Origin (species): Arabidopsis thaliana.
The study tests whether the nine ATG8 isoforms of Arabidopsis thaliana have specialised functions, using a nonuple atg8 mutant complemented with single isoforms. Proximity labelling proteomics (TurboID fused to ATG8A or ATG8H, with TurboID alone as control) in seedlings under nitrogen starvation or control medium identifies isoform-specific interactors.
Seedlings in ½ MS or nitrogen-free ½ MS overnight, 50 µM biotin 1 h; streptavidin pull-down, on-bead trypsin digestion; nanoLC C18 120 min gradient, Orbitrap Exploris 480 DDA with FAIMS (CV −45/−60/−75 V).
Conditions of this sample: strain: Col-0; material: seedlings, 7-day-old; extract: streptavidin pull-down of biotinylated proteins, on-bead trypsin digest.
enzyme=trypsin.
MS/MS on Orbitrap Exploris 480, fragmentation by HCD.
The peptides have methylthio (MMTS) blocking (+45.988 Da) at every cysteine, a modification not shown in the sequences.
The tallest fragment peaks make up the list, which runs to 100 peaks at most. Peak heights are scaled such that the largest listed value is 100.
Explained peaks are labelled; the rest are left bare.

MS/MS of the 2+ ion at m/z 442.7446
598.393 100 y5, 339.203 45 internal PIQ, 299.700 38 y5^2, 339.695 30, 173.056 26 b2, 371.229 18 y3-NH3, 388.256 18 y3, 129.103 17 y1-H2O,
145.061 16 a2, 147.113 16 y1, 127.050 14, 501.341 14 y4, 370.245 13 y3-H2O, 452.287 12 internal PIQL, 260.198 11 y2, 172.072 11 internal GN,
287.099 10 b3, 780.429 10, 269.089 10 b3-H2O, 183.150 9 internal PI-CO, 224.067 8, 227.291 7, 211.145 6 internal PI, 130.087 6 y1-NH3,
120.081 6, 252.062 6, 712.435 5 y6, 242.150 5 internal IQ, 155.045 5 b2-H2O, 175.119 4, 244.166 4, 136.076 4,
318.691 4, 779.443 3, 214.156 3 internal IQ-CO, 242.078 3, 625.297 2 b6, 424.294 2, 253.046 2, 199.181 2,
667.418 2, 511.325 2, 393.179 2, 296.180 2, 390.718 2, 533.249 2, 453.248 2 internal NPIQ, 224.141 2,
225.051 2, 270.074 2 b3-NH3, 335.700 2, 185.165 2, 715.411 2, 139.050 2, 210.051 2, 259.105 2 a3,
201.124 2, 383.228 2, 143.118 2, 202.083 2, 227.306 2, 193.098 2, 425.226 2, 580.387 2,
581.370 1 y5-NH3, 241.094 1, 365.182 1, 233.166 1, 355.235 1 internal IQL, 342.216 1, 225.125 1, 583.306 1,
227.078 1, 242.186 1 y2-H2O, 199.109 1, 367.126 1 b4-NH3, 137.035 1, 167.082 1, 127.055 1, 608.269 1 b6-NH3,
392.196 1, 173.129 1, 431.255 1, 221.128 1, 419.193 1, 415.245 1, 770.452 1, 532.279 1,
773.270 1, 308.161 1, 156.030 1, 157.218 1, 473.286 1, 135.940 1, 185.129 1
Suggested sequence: DGNPIQLK 0.99
Elemental formula: C38H65N11O13
Precursor error: -1.9 ppm
Cleavages seen: 6 of 7
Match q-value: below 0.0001
Precursor neutral mass: 883.475 Da
Order taken from the database: D1-G2